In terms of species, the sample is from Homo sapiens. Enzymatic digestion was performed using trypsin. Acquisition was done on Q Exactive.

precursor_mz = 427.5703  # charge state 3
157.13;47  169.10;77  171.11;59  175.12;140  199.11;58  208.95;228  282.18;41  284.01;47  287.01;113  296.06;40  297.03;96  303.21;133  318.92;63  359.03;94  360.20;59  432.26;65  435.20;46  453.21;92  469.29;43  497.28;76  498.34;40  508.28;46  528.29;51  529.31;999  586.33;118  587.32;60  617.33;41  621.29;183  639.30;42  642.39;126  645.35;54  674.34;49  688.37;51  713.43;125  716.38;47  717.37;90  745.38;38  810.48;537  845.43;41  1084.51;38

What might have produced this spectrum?
QGSPTPALPEKR, firm

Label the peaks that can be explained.
* 169.10 = internal PA
* 171.11 = internal PT-CO
* 175.12 = y1
* 199.11 = internal PT
* 282.18 = internal PAL
* 303.21 = y2
* 432.26 = y3
* 453.21 = b5-H2O
* 529.31 = y4
* 621.29 = b7-H2O
* 639.30 = b7
* 642.39 = y5
* 713.43 = y6
* 810.48 = y7

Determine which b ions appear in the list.
b7.

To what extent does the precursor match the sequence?
A theoretical m/z of 427.5701 puts the error at +0.5 ppm.

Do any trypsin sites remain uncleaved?
1 in total, after K11.